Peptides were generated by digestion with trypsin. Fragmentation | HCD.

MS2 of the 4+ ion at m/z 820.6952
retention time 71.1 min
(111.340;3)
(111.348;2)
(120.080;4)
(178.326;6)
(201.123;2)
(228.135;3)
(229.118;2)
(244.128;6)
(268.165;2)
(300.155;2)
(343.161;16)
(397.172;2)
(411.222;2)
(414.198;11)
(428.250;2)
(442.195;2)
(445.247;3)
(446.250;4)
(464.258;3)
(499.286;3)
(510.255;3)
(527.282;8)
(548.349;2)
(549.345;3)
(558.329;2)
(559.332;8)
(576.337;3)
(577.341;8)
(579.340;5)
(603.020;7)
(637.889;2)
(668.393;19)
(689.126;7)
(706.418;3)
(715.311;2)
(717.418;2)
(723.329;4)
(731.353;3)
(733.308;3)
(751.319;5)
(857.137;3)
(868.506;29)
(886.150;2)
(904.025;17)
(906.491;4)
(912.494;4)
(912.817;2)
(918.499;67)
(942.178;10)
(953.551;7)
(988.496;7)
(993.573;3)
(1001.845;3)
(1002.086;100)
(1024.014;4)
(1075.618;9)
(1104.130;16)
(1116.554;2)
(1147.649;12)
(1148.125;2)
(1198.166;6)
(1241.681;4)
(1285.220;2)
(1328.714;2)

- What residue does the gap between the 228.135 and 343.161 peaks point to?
  The spacing comes out at 115.026. That corresponds to aspartate (D), residue mass 115.027.

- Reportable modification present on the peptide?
  No modifications to list.

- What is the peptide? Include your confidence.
  LNDLAPSSSTSGFPVAPNLHLIPRPVHSLSR
Confidence: secure
Competing matches: none close

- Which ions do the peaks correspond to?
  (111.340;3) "?"
(111.348;2) "?"
(120.080;4) "immonium F"
(178.326;6) "?"
(201.123;2) "int(SL)"
(228.135;3) "b2"
(229.118;2) "int(DL)"
(244.128;6) "?"
(268.165;2) "int(PVA)"
(300.155;2) "int(DLA)"
(343.161;16) "b3"
(397.172;2) "?"
(411.222;2) "?"
(414.198;11) "int(NDLA)"
(428.250;2) "?"
(442.195;2) "?"
(445.247;3) "?"
(446.250;4) "?"
(464.258;3) "?"
(499.286;3) "a5"
(510.255;3) "b5-17"
(527.282;8) "b5"
(548.349;2) "?"
(549.345;3) "?"
(558.329;2) "?"
(559.332;8) "?"
(576.337;3) "?"
(577.341;8) "?"
(579.340;5) "y15(3+)"
(603.020;7) "y16(3+)"
(637.889;2) "y11(2+)"
(668.393;19) "y18(3+)"
(689.126;7) "?"
(706.418;3) "y12(2+)"
(715.311;2) "?"
(717.418;2) "y19(3+)"
(723.329;4) "?"
(731.353;3) "?"
(733.308;3) "?"
(751.319;5) "?"
(857.137;3) "y24(3+)"
(868.506;29) "y15(2+)"
(886.150;2) "y25(3+)"
(904.025;17) "y16(2+)"
(906.491;4) "?"
(912.494;4) "?"
(912.817;2) "?"
(918.499;67) "y26(3+)"
(942.178;10) "y27(3+)"
(953.551;7) "y17(2+)"
(988.496;7) "?"
(993.573;3) "y18-17(2+)"
(1001.845;3) "?"
(1002.086;100) "y18(2+)"
(1024.014;4) "?"
(1075.618;9) "y19(2+)"
(1104.130;16) "y20(2+)"
(1116.554;2) "?"
(1147.649;12) "y21(2+)"
(1148.125;2) "?"
(1198.166;6) "y22(2+)"
(1241.681;4) "y23(2+)"
(1285.220;2) "?"
(1328.714;2) "y25(2+)"

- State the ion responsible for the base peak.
  It is y18(2+) at m/z 1002.086: the last 18 residues (PVAPNLHLIPRPVHSLSR), charge 2+.

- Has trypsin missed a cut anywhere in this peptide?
  None.